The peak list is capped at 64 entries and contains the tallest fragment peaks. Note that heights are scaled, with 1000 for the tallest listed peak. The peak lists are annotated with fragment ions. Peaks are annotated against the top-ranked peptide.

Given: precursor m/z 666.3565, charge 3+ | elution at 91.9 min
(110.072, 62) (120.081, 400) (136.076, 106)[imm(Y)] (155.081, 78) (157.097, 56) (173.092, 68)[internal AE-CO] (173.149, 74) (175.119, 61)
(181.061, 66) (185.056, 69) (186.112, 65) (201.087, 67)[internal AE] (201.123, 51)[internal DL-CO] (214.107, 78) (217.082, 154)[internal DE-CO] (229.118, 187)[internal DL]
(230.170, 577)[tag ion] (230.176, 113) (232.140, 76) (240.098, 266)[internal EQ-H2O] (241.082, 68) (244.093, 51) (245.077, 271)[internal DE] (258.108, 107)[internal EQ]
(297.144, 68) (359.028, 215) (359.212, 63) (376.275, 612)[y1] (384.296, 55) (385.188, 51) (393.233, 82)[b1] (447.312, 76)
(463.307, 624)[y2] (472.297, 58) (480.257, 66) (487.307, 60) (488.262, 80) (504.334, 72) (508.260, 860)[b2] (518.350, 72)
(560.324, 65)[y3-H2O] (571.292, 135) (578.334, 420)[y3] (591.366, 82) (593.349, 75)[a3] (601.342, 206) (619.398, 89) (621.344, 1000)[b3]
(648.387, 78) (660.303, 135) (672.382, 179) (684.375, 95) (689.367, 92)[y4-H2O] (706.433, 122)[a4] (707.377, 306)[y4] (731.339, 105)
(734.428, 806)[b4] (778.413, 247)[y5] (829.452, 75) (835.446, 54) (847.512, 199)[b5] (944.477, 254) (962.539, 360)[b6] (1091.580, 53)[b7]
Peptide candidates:
1) [TMT6plex]-YDLILDEQAEDSK[TMT6plex]: confident, 99%
Elemental formula: C82[13C]8H143N17[15N]2O31
Cleavages seen: 12 of 12
Protein match: Peptidyl-prolyl cis-trans isomerase-like 4 (PPIL4, Q8WUA2)
Position in protein: 363-375
Species: Homo sapiens
Precursor neutral mass: 1996.048 Da
Order taken from the database: none

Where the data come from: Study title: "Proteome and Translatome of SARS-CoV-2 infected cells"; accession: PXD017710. The biological source of the sample is Homo sapiens. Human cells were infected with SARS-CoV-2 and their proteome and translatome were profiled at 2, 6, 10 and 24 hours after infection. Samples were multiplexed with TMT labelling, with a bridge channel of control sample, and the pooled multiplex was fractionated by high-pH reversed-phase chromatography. The peptides result from digestion with trypsin. Measured on Q Exactive HF (HCD).